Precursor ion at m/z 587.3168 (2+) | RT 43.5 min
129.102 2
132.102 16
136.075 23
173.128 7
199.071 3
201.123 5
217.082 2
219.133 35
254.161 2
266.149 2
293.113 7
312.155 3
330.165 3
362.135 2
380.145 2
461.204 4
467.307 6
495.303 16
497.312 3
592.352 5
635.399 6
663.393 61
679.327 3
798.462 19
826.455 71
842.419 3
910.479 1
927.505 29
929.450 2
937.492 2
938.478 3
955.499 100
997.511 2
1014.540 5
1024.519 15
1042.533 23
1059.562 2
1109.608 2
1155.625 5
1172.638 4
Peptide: RPQLPAYESL, probability 99%
Molecular formula: C53H84N14O16
Calculated mass: 1172.6190 Da
Share of listed intensity explained: 92%
Cleavages seen: 7 of 9
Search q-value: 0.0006
From protein: Midasin (MDN1, Q9NU22)
Residues: 3317-3326
Taxon: Homo sapiens
Order taken from the database: R1-P2, Q3-L4
What each peak is: y1 132.102 | Y immonium 136.075 | internal-ES-H2O 199.071 | y2-H2O 201.123 | internal-ES 217.082 | y2 219.133 | b2 254.161 | internal-YE 293.113 | y3-H2O 330.165 | internal-YES-H2O 362.135 | internal-YES 380.145 | internal-PAYE 461.204 | a4 467.307 | b4 495.303 | b5 592.352 | a6 635.399 | b6 663.393 | y6 679.327 | a7 798.462 | b7 826.455 | a8 927.505 | b8-H2O 937.492 | b8-NH3 938.478 | b8 955.499 | a9 1014.540 | b9-H2O 1024.519 | b9 1042.533

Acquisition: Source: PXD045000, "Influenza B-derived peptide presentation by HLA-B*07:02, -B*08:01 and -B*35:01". The sample analysed here came from Homo sapiens. The sample: strain: C1R.B*07:02; material: B-lymphoblastoid cells; genotype: transfected with HLA-B*07:02; treatment: uninfected; extract: HLA class I peptides immunopurified with W6/32 antibody; fraction: pool 8. Measurement was carried out with no protease digestion. What were the spectra measured on? Q Exactive.